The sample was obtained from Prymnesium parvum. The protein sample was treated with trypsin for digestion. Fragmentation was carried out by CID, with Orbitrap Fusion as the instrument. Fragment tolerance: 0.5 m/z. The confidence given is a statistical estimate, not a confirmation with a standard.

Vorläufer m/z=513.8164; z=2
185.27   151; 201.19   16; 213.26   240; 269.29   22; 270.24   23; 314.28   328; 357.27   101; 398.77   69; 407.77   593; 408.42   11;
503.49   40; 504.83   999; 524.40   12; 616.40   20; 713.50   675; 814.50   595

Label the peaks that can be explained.
y4 = 503.49, y5 = 616.40, y6 = 713.50, y6²⁺ = 357.27, y7 = 814.50, y7²⁺ = 407.77, b2 = 213.26, b3 = 314.28, b5 = 524.40, y7-H2O²⁺ = 398.77, a2 = 185.27, p-H2O²⁺ = 504.83

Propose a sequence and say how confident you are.
#1 LVTPISLQR	99%

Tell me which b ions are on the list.
b2, b3 and b5.

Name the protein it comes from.
40S ribosomal protein S6 (AB1Y20_010605, A0AB34IP16), residues 182 to 190.